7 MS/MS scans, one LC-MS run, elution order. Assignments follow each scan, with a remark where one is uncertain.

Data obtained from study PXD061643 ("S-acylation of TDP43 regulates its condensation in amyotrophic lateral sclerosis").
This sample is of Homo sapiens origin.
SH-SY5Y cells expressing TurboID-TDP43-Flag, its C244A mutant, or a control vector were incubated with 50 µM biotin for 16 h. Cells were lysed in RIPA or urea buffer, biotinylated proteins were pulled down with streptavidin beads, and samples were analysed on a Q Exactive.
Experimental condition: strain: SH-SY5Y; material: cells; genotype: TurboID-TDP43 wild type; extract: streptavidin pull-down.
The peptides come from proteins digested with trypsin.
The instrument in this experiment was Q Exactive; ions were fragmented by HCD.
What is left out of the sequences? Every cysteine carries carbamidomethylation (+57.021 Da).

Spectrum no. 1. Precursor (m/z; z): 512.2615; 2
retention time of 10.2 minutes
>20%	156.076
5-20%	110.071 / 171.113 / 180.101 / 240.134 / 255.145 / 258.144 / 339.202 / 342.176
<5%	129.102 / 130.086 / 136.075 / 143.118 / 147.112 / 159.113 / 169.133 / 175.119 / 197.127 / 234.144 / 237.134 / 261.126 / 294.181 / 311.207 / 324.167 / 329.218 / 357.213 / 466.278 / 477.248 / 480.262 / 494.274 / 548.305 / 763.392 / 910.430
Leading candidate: IM(ox)SQSQVSK [0.90]
Modifications: oxidation on M2
Chemical formula: C41H74N12O16S
Calculated monoisotopic mass: 1022.5066 Da
Explained intensity: 8%
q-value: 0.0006
Matched peaks:
763.392	y7
129.102	y1-H2O
147.112	y1
234.144	y2
548.305	y5
130.086	y1-NH3
480.262	prec-CH4SO++
261.126	b2
910.430	y8
197.127	b2-CH4SO

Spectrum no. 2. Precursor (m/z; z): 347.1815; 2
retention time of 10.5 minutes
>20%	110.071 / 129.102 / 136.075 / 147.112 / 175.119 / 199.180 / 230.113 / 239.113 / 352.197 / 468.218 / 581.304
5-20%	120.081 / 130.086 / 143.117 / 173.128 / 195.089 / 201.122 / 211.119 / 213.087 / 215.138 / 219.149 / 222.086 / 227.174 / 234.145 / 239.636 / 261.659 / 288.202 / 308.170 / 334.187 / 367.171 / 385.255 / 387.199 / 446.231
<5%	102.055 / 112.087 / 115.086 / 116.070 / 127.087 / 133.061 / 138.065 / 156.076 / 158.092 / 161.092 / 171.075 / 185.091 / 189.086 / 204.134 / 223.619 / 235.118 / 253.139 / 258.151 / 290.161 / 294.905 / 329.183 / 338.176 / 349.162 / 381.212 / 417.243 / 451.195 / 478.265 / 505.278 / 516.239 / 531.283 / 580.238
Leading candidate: TSPGGFK [0.60]
Matched peaks:
147.112	y1
129.102	y1-H2O
120.081	F immonium
130.086	y1-NH3
505.278	y5
338.176	prec-H2O++
161.092	a2
189.086	b2
253.139	y5++
171.075	b2-H2O

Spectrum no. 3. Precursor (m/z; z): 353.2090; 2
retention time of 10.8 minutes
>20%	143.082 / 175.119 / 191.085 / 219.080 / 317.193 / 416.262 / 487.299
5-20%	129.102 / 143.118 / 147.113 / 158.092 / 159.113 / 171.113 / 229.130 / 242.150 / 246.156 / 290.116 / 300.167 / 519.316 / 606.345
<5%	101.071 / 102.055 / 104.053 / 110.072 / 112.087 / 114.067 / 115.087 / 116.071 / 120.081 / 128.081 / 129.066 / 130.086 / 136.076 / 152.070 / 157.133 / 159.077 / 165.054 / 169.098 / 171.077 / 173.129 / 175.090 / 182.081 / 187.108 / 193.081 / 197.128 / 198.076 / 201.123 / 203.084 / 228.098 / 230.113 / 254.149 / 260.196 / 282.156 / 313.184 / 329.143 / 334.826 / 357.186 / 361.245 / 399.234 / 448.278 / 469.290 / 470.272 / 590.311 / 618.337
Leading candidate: VSASTLK [0.90]
Modifications: none
Chemical formula: C30H56N8O11
Calculated monoisotopic mass: 704.4069 Da
Explained intensity: 10%
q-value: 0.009
Matched peaks:
606.345	y6
129.102	y1-H2O
147.113	y1
159.113	a2
519.316	y5
130.086	y1-NH3
187.108	b2
260.196	y2
361.245	y3
448.278	y4
169.098	b2-H2O

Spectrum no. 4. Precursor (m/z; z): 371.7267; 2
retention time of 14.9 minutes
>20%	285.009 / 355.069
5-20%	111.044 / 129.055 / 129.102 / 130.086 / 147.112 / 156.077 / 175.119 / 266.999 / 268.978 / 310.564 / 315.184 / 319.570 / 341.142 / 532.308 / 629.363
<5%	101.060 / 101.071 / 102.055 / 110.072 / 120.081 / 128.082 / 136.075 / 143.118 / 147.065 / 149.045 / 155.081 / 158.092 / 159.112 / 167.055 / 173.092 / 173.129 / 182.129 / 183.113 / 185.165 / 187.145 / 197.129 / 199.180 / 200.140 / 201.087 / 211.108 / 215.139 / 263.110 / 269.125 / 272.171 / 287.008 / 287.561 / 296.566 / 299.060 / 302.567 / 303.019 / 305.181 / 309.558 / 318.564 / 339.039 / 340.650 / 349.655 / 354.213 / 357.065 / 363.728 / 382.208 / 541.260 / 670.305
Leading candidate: IPGGGITK [0.80] or LPQVSAK [0.10]
The evidence is split between these peptides.
Matched peaks (first sequence):
315.184	y7++
129.102	y1-H2O
147.112	y1
629.363	y7
130.086	y1-NH3
532.308	y6
354.213	a5
382.208	b5

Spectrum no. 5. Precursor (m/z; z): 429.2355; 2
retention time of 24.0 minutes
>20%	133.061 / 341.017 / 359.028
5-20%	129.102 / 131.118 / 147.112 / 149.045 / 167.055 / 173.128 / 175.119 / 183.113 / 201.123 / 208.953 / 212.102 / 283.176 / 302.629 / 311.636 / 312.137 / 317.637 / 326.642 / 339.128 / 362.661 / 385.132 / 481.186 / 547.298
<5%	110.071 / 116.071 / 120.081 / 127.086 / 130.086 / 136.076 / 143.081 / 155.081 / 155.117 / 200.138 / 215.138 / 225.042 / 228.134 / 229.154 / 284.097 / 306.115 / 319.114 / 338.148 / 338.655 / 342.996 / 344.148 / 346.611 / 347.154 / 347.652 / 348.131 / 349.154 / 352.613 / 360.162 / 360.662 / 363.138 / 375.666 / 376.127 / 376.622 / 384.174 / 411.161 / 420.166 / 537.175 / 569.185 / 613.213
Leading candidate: no confident match

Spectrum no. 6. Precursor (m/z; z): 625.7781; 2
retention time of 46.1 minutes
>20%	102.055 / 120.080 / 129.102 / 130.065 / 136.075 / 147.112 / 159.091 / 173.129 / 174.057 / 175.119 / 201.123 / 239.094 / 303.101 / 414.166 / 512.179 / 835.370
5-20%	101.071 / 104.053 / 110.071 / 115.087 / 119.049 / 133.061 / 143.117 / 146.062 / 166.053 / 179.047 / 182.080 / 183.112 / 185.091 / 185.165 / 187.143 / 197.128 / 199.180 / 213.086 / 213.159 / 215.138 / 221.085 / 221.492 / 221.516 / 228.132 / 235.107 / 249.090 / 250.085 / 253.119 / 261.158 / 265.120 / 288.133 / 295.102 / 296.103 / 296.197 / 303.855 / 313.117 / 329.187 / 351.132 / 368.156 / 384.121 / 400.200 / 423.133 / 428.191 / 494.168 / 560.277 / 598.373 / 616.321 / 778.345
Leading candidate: (ac)-MELGSCLEGGR [0.90]
Modifications: acetylation on the N-terminus
Chemical formula: C49H83N15O19S2
Calculated monoisotopic mass: 1249.5431 Da
Explained intensity: 16%
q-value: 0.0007
Matched peaks:
835.370	y8
303.101	b2
175.119	y1
102.055	E immonium
174.057	b1
104.053	M immonium
400.200	y4-H2O
778.345	y7
146.062	a1

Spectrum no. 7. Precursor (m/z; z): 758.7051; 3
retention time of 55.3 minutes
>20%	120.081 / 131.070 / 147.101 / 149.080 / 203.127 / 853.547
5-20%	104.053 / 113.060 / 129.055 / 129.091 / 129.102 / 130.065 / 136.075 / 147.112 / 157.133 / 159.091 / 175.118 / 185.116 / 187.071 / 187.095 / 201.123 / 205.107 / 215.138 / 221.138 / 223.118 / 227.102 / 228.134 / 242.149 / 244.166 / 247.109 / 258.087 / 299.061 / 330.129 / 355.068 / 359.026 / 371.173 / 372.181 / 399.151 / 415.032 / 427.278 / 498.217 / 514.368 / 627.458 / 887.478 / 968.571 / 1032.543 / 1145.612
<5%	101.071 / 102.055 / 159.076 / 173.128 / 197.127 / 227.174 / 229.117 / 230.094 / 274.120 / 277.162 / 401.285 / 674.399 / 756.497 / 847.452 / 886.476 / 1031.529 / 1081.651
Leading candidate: GEASEDLCEMALDPELLLLR [0.90]
Modifications: only the fixed ones
Chemical formula: C96H160N24O35S2
Calculated monoisotopic mass: 2273.0919 Da
Explained intensity: 18%
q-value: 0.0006
Matched peaks:
853.547	y7
427.278	y7++
187.071	b2
175.118	y1
104.053	M immonium
968.571	y8
627.458	y5
514.368	y4
159.076	a2
401.285	y3
102.055	E immonium
1081.651	y9
756.497	y6